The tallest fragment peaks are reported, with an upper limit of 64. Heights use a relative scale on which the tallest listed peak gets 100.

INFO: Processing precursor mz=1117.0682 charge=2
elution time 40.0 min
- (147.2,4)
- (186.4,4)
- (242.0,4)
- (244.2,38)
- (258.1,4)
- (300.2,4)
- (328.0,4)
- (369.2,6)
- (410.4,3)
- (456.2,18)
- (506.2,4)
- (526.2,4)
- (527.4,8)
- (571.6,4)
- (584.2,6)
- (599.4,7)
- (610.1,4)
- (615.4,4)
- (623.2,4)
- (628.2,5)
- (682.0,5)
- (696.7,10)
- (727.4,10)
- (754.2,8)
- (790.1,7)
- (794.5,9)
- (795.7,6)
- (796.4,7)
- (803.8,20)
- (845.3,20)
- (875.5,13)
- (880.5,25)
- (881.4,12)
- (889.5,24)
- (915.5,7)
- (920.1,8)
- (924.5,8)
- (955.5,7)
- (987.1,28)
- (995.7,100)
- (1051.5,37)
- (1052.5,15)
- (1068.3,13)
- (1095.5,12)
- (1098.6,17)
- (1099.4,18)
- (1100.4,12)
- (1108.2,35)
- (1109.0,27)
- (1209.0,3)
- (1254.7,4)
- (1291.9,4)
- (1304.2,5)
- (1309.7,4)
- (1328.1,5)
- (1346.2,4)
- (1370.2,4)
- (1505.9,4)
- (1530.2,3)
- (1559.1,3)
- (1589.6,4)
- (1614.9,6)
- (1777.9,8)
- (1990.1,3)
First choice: QLVSRPDVVEMHDVTAPDPK (firm, 99%)
Monoisotopic mass: 2232.1209 Da | Share of listed intensity explained: 43% | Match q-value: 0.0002 | Precursor neutral mass: 2232.122 Da
Annotation: y1 = 147.2, y2 = 244.2, b4-H2O = 410.4, y4 = 456.2, y5 = 527.4, b12++ = 696.7, y7 = 727.4, b14-H2O++ = 794.5, b7 = 796.4, b16-H2O++ = 880.5, b16++ = 889.5, b18++ = 995.7, precursor-H2O++ = 1108.2, b11 = 1254.7, b16 = 1777.9, b18 = 1990.1

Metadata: Source species: Xenopus laevis. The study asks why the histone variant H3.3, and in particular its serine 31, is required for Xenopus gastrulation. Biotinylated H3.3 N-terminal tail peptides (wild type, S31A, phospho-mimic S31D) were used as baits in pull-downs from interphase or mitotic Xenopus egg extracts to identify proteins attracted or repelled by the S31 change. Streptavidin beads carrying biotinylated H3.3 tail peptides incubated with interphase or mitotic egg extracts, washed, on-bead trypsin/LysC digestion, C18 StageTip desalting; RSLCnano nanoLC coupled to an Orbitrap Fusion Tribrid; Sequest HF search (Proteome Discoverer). The sample: material: egg extract; extract: biotinylated H3.3 N-terminal tail peptide pull-down, streptavidin beads. Peptides were generated by digestion with trypsin. Fragmentation technique: HCD. MS2 resolution: low (0.5 m/z tolerance).